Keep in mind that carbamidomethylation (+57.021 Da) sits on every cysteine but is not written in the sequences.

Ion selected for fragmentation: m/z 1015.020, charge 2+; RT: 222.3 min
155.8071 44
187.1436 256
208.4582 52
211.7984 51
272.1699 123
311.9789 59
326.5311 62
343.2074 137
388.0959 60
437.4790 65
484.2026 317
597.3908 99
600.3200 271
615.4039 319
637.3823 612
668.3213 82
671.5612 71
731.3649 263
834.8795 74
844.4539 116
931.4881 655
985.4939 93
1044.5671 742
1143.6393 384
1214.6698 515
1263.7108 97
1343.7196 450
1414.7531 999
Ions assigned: a2+ at 187.1436, y2+ at 272.1699, y3+ at 343.2074, b5-H2O+ at 484.2026, y5+ at 600.3200, b7-H2O+ at 668.3213, y6+ at 731.3649, y7+ at 844.4539, y8+ at 931.4881, b10+ at 985.4939, y9+ at 1044.5671, y10+ at 1143.6393, y11+ at 1214.6698, y12+ at 1343.7196, y13+ at 1414.7531
Leading candidate: TLDDGIAEAVISIMWAAPR (very strong)
Mods: none; Share of listed intensity explained: 76%; Backbone bonds with an ion: 11 of 18; Residues whose order the peaks leave open: T1-I6, W15-A16, P18-R19

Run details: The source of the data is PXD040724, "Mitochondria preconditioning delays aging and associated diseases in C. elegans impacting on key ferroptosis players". Source organism: Caenorhabditis elegans. Conditions of this sample: material: whole worms; extract: tryptic digest of worm lysate. The peptides come from proteins digested with trypsin. Measured on Q Exactive.